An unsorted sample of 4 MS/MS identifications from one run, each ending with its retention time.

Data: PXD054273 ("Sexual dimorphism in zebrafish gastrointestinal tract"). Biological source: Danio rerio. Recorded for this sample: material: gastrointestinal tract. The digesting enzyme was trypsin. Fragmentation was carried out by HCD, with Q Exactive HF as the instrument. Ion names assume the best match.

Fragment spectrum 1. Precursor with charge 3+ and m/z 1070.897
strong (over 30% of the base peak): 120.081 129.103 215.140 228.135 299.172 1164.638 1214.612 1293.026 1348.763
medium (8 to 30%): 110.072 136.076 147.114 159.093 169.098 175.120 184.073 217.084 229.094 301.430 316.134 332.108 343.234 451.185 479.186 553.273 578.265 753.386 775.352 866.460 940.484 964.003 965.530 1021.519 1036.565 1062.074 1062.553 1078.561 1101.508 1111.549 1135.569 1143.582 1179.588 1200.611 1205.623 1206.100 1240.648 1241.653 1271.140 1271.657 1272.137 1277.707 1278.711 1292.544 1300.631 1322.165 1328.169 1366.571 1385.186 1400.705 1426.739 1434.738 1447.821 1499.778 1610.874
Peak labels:
215.140 → y2
343.234 → y3
1062.074 → y19^2+
1143.582 → y20^2+
1240.648 → y22^2+
1322.165 → y23^2+
228.135 → b2
299.172 → b3
1021.519 → b18^2+
1135.569 → b20^2+
1214.612 → b22^2+
1271.140 → b23^2+
1328.169 → b24^2+
1385.186 → b25^2+
1434.738 → b26^2+
1205.623 → b22-H2O^2+
1206.100 → b22-NH3^2+
110.072 → immonium H
120.081 → immonium F
136.076 → immonium Y
Best candidate: LNALGVYGHYFRPYVGAYLDSAINNVKPV, probability 99%
Elution time: 75.8 minutes

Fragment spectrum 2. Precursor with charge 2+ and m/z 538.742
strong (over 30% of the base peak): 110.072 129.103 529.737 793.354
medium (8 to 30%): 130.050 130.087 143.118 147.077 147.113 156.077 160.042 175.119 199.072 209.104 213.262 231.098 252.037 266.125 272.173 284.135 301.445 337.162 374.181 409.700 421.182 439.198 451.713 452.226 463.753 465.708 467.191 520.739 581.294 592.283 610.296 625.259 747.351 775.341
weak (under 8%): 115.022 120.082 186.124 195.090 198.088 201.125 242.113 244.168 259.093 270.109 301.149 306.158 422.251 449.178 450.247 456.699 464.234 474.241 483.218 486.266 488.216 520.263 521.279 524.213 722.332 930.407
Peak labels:
147.077 → y1
284.135 → y2
452.226 → y4
610.296 → y6
747.351 → y7
374.181 → y7^2+
409.700 → y8^2+
259.093 → b2
467.191 → b4
524.213 → b5
625.259 → b6
793.354 → b8
930.407 → b9
465.708 → b9^2+
130.050 → y1-NH3
266.125 → y2-H2O
337.162 → y3-H2O
592.283 → y6-H2O
449.178 → b4-H2O
775.341 → b8-H2O
456.699 → b9-H2O^2+
231.098 → a2
439.198 → a4
529.737 → prec-H2O^2+
209.104 → int(AH)
306.158 → int(PAH)
110.072 → immonium H
Best candidate: EEAHGTPAHQ, probability 99%
Elution time: 5.6 minutes

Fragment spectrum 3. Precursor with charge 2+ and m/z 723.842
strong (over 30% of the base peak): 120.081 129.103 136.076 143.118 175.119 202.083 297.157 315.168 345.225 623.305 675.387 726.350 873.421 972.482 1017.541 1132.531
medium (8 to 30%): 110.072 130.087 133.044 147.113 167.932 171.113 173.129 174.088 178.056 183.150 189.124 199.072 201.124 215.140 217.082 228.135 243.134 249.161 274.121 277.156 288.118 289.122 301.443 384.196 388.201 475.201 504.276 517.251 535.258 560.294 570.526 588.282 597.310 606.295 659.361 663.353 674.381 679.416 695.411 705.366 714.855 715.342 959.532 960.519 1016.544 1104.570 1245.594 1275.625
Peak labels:
175.119 → y1
345.225 → y3
597.310 → y5
726.350 → y6
873.421 → y7
972.482 → y8
1132.531 → y9
1245.594 → y10
623.305 → y10^2+
202.083 → b2
315.168 → b3
475.201 → b4
297.157 → b3-H2O
174.088 → a2
715.342 → prec-NH3^2+
143.118 → int(IG-CO)
171.113 → int(IG)
173.129 → int(SI-CO)
201.124 → int(SI)
274.121 → int(IC[+57.0215])
110.072 → immonium H
120.081 → immonium F
133.044 → immonium C(cam)
Best candidate: NSIC[+57.0215]VFEHDIGR, probability 99%
Elution time: 47.7 minutes

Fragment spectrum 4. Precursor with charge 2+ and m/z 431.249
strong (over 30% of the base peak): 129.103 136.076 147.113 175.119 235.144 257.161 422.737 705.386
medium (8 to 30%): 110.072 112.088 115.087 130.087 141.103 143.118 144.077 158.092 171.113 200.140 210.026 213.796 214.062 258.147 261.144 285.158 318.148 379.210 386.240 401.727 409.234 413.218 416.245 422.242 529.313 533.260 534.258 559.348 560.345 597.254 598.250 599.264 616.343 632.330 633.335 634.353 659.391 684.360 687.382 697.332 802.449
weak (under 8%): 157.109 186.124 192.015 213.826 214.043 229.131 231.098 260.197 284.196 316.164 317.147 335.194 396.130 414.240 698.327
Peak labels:
175.119 → y1
634.353 → y6
705.386 → y7
529.313 → b5
616.343 → b6
687.382 → b7
157.109 → y1-H2O
158.092 → y1-NH3
229.131 → y2-NH3
316.164 → y3-NH3
422.242 → prec-H2O^2+
422.737 → prec-NH3^2+
112.088 → immonium R-NH3
Best candidate: RASLTSAR, probability 98%
Elution time: 6.6 minutes